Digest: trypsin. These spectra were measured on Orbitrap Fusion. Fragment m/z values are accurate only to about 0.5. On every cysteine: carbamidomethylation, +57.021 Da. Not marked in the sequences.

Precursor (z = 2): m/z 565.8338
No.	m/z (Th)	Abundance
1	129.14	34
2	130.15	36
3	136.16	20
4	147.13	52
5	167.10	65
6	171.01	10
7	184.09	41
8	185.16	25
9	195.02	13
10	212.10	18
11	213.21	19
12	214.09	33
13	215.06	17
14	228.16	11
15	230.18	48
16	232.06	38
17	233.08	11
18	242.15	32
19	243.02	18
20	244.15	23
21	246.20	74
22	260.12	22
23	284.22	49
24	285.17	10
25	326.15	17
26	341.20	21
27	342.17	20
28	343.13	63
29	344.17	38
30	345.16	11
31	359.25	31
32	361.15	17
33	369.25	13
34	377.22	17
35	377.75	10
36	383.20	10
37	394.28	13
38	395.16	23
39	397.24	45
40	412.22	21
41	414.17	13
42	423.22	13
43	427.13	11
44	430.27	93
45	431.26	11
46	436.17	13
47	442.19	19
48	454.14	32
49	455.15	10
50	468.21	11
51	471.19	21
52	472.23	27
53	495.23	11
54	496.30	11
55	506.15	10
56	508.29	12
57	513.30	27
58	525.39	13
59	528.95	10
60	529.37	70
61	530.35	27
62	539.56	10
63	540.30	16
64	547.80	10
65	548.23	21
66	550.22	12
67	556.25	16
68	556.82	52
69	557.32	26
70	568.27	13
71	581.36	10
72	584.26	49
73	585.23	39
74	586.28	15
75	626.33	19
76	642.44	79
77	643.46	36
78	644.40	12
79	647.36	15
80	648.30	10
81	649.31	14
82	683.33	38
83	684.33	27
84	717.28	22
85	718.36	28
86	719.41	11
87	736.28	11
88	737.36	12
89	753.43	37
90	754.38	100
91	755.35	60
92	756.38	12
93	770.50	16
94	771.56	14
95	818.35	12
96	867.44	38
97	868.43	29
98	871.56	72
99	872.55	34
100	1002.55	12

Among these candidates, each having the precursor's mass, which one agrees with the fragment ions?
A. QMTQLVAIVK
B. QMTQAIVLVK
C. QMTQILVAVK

Choice A, QMTQLVAIVK. Matched b and y fragment ions: 12 for A, 10 for B and 10 for C.

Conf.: 99%
Peak identities:
129.14 y1-18
147.13 y1
228.16 y2-18
232.06 a2
242.15 b2-18
246.20 y2
260.12 b2
343.13 b3-18
359.25 y3
361.15 b3
430.27 y4
431.26 y4 M+1
471.19 b4-18
472.23 b4-17
529.37 y5
530.35 y5 M+1
556.82 p-18^2
584.26 b5-18
642.44 y6
643.46 y6 M+1
683.33 b6-18
754.38 b7-18
755.35 b7-18 M+1
770.50 y7
867.44 b8-18
871.56 y8
872.55 y8 M+1
1002.55 y9